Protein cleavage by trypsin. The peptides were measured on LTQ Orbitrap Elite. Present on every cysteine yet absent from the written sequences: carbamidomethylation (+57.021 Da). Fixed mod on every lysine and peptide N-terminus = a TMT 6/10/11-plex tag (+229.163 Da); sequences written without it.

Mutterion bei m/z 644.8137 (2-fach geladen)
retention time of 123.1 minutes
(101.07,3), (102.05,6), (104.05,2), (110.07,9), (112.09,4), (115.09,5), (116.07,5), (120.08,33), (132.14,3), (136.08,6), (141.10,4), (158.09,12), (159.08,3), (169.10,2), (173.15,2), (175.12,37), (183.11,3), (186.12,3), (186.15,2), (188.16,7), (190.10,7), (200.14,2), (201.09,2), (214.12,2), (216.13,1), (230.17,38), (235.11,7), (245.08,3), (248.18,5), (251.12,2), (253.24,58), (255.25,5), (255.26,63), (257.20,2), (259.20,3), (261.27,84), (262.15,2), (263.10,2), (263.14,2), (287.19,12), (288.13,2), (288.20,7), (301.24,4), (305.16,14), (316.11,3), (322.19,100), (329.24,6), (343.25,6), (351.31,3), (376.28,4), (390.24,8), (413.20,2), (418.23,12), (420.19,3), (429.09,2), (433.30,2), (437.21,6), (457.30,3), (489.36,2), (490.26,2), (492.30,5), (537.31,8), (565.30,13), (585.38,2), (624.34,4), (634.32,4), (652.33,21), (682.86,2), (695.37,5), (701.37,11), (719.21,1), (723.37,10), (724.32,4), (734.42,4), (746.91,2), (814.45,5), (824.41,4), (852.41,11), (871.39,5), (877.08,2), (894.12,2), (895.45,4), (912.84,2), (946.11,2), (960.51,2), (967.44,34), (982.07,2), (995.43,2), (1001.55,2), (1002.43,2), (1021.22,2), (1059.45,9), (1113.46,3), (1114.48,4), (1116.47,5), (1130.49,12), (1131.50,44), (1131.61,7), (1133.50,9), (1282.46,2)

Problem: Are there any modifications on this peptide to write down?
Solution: Nope.

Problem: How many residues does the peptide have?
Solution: 9 residues.

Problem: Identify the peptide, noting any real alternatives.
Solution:
- GMFSAEDFR, probability 99%

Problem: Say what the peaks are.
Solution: 175.12: y1 | 322.19: y2 | 437.21: y3 | 724.32: y6 | 871.39: y7 | 1002.43: y8 | 287.19: b1 | 418.23: b2 | 565.30: b3 | 652.33: b4 | 723.37: b5 | 852.41: b6 | 967.44: b7 | 158.09: y1-NH3 | 305.16: y2-NH3 | 420.19: y3-NH3 | 634.32: b4-H2O | 259.20: a1 | 390.24: a2 | 537.31: a3 | 624.34: a4 | 695.37: a5 | 824.41: a6 | 316.11: internal-AED | 102.05: Imm-E | 104.05: Imm-M | 112.09: Imm-R-NH3 | 120.08: Imm-F | 230.17: cleaved tag

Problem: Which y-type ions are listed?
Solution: y1, y2, y3, y6, y7 and y8.